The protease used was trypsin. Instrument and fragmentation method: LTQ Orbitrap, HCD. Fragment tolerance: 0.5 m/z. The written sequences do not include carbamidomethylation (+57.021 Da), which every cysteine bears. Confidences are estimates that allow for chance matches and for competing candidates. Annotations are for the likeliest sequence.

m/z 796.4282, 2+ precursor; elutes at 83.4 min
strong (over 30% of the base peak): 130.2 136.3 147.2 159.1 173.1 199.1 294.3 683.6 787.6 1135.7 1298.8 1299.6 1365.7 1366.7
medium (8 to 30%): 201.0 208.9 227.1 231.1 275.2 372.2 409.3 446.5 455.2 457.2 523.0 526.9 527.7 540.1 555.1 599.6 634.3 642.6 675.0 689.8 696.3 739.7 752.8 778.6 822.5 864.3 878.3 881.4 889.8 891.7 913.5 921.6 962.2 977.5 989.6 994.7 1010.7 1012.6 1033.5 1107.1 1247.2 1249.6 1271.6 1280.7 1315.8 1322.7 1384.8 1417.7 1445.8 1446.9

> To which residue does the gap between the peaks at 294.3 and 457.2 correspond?
Delta = 162.9; match: tyrosine (Y) (residue mass 163.1).

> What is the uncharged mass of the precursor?
M = (m/z − 1.00728) × 2 = 1590.842 Da.

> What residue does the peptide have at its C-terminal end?
Lysine, symbol K.

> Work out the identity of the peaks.
imm. Y = 136.3, y1 = 147.2, a2 = 199.1, b2 = 227.1, y2 = 294.3, y3 = 457.2, y9(2+) = 526.9, y12(2+) = 683.6, b6 = 696.3, parent-18(2+) = 787.6, b9 = 977.5, b11 = 1135.7, b12-18 = 1280.7, b12 = 1298.8, b12 M+1 = 1299.6, y12 = 1365.7, y12 M+1 = 1366.7, b13 = 1445.8, b13 M+1 = 1446.9

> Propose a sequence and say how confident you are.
{"(ac)-ALPTDRPLASAYFK": "highly likely"}

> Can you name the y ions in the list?
y1, y2, y3, y9 and y12.

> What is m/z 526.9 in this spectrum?
m/z 526.9 is y9(2+): the last 9 residues (RPLASAYFK), charge 2+.

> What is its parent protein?
Vitellogenin 5 precursor (vtg5, A0A8M1N6R0), residues 719 to 732.